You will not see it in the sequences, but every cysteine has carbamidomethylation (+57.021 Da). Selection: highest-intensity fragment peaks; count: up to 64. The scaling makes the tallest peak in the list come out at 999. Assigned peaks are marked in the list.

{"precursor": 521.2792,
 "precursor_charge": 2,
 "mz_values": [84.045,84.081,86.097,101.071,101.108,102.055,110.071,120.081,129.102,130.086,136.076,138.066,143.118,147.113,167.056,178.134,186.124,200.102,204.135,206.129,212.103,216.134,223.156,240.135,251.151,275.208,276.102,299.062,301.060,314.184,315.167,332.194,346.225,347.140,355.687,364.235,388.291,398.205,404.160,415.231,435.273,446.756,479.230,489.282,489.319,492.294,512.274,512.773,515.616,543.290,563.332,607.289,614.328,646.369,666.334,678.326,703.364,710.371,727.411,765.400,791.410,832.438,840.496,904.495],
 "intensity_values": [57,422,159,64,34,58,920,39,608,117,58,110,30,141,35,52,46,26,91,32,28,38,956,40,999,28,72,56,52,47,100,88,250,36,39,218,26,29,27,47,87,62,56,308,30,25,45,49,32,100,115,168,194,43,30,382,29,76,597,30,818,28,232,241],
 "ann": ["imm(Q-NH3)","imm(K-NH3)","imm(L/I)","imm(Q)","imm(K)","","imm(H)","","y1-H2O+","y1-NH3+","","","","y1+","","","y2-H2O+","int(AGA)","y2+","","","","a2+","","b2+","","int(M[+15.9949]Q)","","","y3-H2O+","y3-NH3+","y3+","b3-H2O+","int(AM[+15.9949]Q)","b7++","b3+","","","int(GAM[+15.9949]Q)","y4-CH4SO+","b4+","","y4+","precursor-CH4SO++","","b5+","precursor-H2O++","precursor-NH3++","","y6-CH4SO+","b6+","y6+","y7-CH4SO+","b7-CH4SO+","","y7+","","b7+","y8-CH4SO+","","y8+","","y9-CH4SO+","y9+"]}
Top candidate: HLIAGAM[+15.9949]QGK (high)
PTMs: oxidation on M7 | Chemical formula: C44H76N14O13S | Mass error: +0.1 ppm | Bond coverage: 9 of 9

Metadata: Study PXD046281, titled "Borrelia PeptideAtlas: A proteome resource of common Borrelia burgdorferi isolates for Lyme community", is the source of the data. Taxonomy: Borreliella burgdorferi. Conditions of this sample: run type: fraction series; strain: B31-5A4; extract: total proteome, high pH reversed-phase fractionation; fraction: fraction 8.